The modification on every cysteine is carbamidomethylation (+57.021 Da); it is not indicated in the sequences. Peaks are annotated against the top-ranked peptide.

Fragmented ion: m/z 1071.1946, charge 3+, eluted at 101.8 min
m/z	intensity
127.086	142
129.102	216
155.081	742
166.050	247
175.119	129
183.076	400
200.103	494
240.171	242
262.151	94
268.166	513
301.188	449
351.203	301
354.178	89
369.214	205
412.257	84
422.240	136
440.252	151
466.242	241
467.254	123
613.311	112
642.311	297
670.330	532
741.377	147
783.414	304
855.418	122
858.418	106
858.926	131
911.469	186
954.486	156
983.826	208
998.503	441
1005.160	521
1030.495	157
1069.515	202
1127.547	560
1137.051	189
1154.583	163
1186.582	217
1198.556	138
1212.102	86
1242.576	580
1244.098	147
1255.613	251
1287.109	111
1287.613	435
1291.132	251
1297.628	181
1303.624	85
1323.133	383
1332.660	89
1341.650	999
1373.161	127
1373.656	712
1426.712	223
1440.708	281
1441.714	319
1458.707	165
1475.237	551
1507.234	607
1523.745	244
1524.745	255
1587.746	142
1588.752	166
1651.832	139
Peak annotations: 175.119 = y1 | 262.151 = y2 | 466.242 = y4 | 613.311 = y5 | 670.330 = y6 | 783.414 = y7 | 911.469 = y8 | 998.503 = y9 | 1127.547 = y10 | 1242.576 = y11 | 1341.650 = y12 | 1440.708 = y13 | 1587.746 = y14 | 858.418 = y15(2+) | 1287.109 = y23(2+) | 1373.161 = y25(2+) | 200.103 = b2 | 354.178 = b4 | 467.254 = b5 | 1373.656 = b26(2+) | 1523.745 = y14-CH4SO | 1651.832 = y15-CH4SO | 183.076 = b2-NH3 | 1291.132 = b25-H2O(2+) | 127.086 = int PG-CO | 155.081 = int PG | 268.166 = int PGI | 369.214 = int PGIT | 440.252 = int PGITA | 858.926 = y15(2+) M+1 | 1441.714 = y13 M+1 | 1524.745 = y14-CH4SO M+1 | 1588.752 = y14 M+1
Top hit: AQPGITASDVNVDEVKM(+15.99)VVDESQLGFGFSR
Probability correct: 99%
Modified residues: oxidation on M17
Chemical formula: C138H219N37O49S
Precursor error: +3.6 ppm
Bond coverage: 18 of 29
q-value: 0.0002
Species: Pisum sativum
Residues the ladder does not order: A1-Q2, P3-G4, T6-A7, S8-V15, G27-F28

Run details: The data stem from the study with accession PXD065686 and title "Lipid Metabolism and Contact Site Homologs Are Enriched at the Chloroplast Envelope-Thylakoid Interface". Organism(s): Lathyrus oleraceus. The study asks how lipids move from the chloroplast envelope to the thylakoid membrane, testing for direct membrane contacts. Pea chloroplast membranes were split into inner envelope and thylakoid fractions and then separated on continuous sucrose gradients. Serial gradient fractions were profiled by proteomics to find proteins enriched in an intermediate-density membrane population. Sample details: material: chloroplast membrane fraction; extract: sucrose gradient membrane fraction, in-gel tryptic digest. Protein digestion was performed with trypsin. Recorded on Orbitrap Eclipse.